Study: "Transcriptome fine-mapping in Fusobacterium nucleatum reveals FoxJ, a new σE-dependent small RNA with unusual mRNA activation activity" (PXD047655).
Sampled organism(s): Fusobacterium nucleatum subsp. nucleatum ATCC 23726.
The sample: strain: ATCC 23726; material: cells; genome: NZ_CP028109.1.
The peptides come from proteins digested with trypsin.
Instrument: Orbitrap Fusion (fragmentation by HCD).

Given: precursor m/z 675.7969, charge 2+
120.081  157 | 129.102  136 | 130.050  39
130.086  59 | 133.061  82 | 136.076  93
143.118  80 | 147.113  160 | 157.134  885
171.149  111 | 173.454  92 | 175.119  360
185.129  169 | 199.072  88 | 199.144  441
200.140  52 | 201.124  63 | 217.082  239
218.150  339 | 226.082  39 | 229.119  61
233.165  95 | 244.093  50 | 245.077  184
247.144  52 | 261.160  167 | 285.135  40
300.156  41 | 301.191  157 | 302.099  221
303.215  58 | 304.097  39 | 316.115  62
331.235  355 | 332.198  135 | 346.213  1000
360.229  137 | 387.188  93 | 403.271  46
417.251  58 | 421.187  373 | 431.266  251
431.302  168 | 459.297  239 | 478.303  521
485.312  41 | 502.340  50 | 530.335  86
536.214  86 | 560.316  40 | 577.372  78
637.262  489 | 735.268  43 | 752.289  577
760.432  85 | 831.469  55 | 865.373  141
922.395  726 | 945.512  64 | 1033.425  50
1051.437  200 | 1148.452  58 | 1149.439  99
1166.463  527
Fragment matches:
ion	m/z
y1 +R	175.119
y3 +MD	421.187
y4 +D	536.214
y5 +T	637.262
y6 +D	752.289
y7 +I	865.373
y8 +G	922.395
y9 +E	1051.437
y10 +N(+0.98)	1166.463
b2 +AI	185.129
b3 +N(+0.98)	300.156
y6-NH3	735.268
y9-H2O	1033.425
y10-H2O	1148.452
y10-NH3	1149.439
a2	157.134
internal-DT-H2O	199.072
internal-IN(+0.98)-CO	201.124
internal-DT	217.082
internal-IN(+0.98)	229.119
internal-N(+0.98)E	245.077
internal-N(+0.98)EG	302.099
internal-GIDT	387.188
Best hit: AIN(+0.98)EGIDTDMDR
Probability correct: 99%
Formula: C53H87N15O24S
Intensity explained: 49%
Backbone bonds with an ion: 9 of 11
Source protein: Enoyl-CoA hydratase/isomerase family protein (crt, D5RAC1)
Protein's organism: Fusobacterium nucleatum